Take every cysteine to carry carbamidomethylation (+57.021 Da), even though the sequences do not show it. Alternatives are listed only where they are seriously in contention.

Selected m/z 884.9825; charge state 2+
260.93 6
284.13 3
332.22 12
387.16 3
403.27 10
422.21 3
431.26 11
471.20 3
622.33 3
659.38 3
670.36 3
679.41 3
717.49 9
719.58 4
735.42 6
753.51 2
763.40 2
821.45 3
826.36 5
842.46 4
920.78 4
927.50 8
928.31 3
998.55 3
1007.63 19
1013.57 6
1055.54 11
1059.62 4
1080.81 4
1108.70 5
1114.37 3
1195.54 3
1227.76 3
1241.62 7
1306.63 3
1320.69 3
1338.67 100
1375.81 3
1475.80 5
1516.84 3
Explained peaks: 622.33 [y6] | 679.41 [y7] | 826.36 [y8] | 927.50 [y9] | 1055.54 [y10] | 1241.62 [y11] | 1338.67 [y12] | 719.58 [y13++] | 332.22 [b3] | 431.26 [b4] | 842.46 [b7] | 1475.80 [b14] | 1320.69 [y12-H2O] | 403.27 [a4] | 928.31 [y9 M+1]
Best match: FIAVPWQTFGGTAVFK
Probability: 0.99
Chemical formula: C88H125N19O20; Calculated monoisotopic mass: 1767.9348 Da; Mass error: +8.8 ppm; Share of listed intensity explained: 64%; Order not shown by the fragments: F1-A3, G11-V14, F15-K16

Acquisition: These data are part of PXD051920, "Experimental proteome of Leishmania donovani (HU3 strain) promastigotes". Sample source (organism): Leishmania donovani. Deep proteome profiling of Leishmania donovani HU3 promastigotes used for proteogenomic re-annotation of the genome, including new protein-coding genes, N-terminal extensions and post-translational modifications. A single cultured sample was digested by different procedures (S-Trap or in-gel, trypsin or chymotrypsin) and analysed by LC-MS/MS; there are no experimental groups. Mid-log promastigotes lysed in SDS/urea buffer; S-Trap trypsin digestion or short-run SDS-PAGE in-gel digestion with trypsin or chymotrypsin; C18 desalting; nanoLC (180 min gradient, C18) on LTQ-Orbitrap Velos Pro, top-20 DDA with dynamic exclusion. Experimental condition: strain: HU3; material: promastigote cells; time: mid-logarithmic growth phase; medium: RPMI with 10% fetal bovine serum and hemin. The proteins underwent trypsin digestion. Instrument of acquisition: LTQ Orbitrap Velos. MS2 resolution: low (0.5 m/z tolerance).